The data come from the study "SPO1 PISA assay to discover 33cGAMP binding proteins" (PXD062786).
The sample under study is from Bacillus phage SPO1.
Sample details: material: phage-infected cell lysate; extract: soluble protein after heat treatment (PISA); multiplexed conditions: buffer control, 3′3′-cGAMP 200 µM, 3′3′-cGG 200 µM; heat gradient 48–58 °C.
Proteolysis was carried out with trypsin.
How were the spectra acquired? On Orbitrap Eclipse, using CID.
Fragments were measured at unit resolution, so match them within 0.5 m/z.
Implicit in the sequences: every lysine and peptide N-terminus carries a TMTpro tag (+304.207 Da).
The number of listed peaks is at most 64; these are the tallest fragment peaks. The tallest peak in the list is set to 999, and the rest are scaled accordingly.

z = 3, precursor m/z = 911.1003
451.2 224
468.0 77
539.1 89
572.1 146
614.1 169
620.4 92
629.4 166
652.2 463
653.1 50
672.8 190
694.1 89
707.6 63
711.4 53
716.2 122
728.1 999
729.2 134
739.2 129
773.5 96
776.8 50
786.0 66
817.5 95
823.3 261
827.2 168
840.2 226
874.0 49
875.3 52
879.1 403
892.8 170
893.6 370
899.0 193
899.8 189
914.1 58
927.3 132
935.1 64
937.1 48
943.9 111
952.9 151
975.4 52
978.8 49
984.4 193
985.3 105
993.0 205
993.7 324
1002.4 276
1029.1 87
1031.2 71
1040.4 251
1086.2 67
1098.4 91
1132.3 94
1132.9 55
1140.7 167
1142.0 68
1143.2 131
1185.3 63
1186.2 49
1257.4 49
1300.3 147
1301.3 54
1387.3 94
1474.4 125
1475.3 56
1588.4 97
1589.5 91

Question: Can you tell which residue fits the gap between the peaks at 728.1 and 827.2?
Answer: Observed difference: 99.1. Matching residue: valine (V). Residue mass: 99.1.

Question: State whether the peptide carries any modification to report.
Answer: Yes, modified as follows: dioxidation on M20.

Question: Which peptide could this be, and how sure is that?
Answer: YAISTSGNSDSSNGGDSVNM(diox)K
Estimated confidence: highly likely

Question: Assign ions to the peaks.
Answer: 728.1: y3, 652.2: b3, 893.6: y15-H2O++, 993.7: b18-H2O++, 1002.4: b18++, 823.3: b14++, 1040.4: y18++, 840.2: b5, 451.2: y1, 984.4: b7, 672.8: y10++, 614.1: y2, 827.2: y4, 1140.7: b20++, 629.4: y9++, 952.9: b17++, 1300.3: b10, 572.1: y8++, 729.2: y3 M+1, 927.3: b6, 1143.2: y8, 739.2: b4, 1474.4: b12, 716.2: y11++, 943.9: b17-H2O++, 985.3: b7 M+1, 1588.4: b13, 773.5: y12++, 817.5: y13++, 1387.3: b11, 1098.4: b8, 1589.5: b13 M+1, 694.1: b11++, 539.1: b2, 468.0: b1, 1031.2: y18-H2O++, 1185.3: b9, 1475.3: b12 M+1, 1301.3: b10 M+1, 653.1: b3 M+1, 1257.4: y9, 1186.2: b9 M+1

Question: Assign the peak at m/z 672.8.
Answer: What appears at m/z 672.8 is y10++, namely the last 10 residues (SNGGDSVNMK), charge 2+.